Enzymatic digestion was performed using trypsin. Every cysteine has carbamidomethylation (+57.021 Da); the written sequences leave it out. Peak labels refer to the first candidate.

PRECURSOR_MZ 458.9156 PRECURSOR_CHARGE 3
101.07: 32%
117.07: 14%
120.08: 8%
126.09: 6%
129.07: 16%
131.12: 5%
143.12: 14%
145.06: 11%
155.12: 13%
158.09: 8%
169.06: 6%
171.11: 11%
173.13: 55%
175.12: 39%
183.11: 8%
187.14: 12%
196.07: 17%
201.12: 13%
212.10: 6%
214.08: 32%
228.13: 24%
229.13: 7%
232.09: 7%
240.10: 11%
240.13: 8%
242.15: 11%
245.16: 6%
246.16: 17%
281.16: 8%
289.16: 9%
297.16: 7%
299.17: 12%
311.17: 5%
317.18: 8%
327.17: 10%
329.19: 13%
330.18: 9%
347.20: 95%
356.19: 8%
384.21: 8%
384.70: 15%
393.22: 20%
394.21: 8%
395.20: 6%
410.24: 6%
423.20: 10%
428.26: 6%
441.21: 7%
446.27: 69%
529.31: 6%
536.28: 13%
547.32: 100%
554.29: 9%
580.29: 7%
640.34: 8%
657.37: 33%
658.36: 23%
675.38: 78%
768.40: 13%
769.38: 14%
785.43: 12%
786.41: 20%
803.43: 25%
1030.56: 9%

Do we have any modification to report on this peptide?
No modifications to list.

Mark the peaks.
Q immonium = 101.07, a2 = 117.07, int LG-CO = 143.12, b2 = 145.06, y1-NH3 = 158.09, int LG = 171.11, int SL-CO = 173.13, y1 = 175.12, int SL-H2O = 183.11, int SL = 201.12, b3-H2O = 214.08, int LGG = 228.13, y2-NH3 = 229.13, b3 = 232.09, int LQ = 242.15, y2 = 246.16, int GLQ = 299.17, b4-H2O = 327.17, y3-NH3 = 330.18, y3 = 347.20, int GGLQ = 356.19, y7-H2O++ = 393.22, b6-H2O = 441.21, y4 = 446.27, y5-H2O = 529.31, y5 = 547.32, b7-H2O = 554.29, y6-H2O = 657.37, y6-NH3 = 658.36, y6 = 675.38, y7-H2O = 785.43, y7-NH3 = 786.41, y7 = 803.43, y10 = 1030.56

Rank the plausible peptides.
GSSLGGLQQTVTAR
ID confidence: 0.99
Other possibilities: nothing close

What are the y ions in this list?
y1, y2, y3, y4, y5, y6, y7 and y10.

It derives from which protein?
Receptor-type tyrosine-protein phosphatase S (Ptprs, B0V2N1, Mus musculus), residues 1078 to 1091; the same sequence is also encoded elsewhere (other genes: 4).